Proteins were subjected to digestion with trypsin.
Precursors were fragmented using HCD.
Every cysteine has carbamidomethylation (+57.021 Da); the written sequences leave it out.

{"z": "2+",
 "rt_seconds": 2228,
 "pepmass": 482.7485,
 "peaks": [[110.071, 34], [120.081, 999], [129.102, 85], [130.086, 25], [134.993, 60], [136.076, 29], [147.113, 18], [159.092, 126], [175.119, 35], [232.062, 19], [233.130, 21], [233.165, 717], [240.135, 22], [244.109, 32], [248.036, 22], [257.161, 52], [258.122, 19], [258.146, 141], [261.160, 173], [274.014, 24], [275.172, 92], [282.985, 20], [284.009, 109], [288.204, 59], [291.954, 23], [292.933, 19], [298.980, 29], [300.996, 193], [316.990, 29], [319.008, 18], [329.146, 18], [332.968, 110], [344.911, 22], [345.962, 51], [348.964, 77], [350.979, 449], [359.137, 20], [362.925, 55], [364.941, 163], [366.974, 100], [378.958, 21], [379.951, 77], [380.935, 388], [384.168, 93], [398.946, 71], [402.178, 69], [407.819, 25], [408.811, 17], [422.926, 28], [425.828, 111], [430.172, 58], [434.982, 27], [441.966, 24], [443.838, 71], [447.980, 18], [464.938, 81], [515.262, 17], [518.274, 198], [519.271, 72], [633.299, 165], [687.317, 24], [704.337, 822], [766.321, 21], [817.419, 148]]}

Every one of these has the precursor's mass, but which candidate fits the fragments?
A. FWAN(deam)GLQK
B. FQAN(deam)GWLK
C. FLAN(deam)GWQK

Candidate C. Matched b and y ions stand at 3 for A, 2 for B and 7 for C.

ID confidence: 99%
Fragment assignments: 147.113 = y1 | 275.172 = y2 | 518.274 = y4 | 633.299 = y5 | 704.337 = y6 | 817.419 = y7 | 261.160 = b2 | 129.102 = y1-H2O | 130.086 = y1-NH3 | 257.161 = y2-H2O | 258.146 = y2-NH3 | 687.317 = y6-NH3 | 233.165 = a2 | 244.109 = internal GW | 359.137 = internal N(deam)GW | 430.172 = internal AN(deam)GW | 120.081 = imm. F | 159.092 = imm. W